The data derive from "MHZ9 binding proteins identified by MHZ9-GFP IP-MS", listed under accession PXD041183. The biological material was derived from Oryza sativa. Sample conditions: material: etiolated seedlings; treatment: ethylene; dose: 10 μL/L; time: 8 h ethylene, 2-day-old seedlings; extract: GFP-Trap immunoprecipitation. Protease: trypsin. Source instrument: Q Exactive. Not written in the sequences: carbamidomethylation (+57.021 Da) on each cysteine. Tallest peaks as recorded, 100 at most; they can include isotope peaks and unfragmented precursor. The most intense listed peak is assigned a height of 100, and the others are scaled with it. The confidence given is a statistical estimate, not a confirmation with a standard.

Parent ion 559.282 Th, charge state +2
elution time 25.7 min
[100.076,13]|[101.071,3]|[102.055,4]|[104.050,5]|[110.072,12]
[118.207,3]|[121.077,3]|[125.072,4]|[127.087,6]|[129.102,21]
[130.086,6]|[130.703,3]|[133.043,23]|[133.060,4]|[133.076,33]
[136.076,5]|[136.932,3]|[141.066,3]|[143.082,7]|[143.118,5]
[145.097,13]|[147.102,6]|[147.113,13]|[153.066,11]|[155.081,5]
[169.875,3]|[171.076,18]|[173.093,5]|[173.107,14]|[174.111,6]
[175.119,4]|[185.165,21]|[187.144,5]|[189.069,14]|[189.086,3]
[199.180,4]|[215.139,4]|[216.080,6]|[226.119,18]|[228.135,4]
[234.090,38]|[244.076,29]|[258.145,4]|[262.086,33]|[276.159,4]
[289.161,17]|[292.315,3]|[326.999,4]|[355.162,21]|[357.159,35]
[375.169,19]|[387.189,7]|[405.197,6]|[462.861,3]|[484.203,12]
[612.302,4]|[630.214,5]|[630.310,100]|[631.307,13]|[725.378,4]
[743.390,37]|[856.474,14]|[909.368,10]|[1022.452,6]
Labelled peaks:
ion	m/z
y1 +K	147.113
y2 +E	276.159
y3 +E	405.197
y5 +PQ	630.310
y6 +L	743.390
y7 +I	856.474
b2 +CT	262.086
b3 +I	375.169
y1-H2O	129.102
y1-NH3	130.086
y2-H2O	258.145
y3-H2O	387.189
y5-H2O	612.302
y6-H2O	725.378
b2-H2O	244.076
b3-H2O	357.159
a1	133.043
a2	234.090
int TI-CO	187.144
int TI	215.139
int PQ	226.119
int PQE	355.162
int PQEE	484.203
imm. Q	101.071
imm. E	102.055
Candidates:
  CTILPQEEK [99%]
Calculated mass: 1116.5485 Da; Explained intensity: 60%; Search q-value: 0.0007; Stretches of unproven order: C1-T2, P5-Q6